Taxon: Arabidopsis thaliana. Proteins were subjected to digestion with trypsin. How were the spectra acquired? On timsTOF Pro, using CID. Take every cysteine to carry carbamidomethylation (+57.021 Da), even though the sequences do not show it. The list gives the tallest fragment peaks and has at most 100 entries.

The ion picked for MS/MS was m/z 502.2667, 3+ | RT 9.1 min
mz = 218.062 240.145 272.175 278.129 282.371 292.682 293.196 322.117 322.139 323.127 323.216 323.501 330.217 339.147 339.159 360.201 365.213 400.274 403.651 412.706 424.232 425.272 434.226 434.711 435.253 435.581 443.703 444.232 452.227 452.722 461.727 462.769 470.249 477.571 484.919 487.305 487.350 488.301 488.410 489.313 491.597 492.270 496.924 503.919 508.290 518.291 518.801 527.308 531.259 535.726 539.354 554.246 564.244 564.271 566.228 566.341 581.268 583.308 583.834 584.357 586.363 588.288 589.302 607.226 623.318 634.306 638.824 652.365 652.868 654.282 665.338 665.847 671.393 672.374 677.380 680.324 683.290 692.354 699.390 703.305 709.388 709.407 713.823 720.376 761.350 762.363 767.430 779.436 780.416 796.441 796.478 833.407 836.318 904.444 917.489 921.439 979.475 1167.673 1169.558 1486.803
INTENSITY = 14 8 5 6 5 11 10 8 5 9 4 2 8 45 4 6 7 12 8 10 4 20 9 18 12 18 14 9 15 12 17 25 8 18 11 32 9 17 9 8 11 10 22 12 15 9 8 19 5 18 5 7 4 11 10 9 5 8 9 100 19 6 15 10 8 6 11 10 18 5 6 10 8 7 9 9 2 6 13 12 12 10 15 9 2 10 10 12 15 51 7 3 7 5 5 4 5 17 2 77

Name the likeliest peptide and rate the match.
SNHLEKPDPSKPR
How sure: 0.99

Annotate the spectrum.
272.175: y2, 400.274: y3, 487.305: y4, 584.357: y5, 292.682: y5++, 699.390: y6, 796.441: y7, 462.769: y8++, 583.834: y10++, 652.365: y11++, 709.388: y12++, 339.147: b3, 452.227: b4, 581.268: b5, 921.439: b8, 665.847: b12++, 566.341: y5-H2O, 518.291: y9-H2O++, 322.117: b3-NH3, 434.226: b4-H2O, 564.244: b5-NH3, 692.354: b6-NH3, 452.722: b8-NH3++, 424.232: a4, 508.290: internal HLEK

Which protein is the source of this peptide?
Beta-glucosidase 23 (BGLU23, Q9SR37), residues 351 to 363; it is shared, with other genes numbering 2.

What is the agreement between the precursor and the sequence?
Theoretical m/z 502.2671; mass error -0.7 ppm.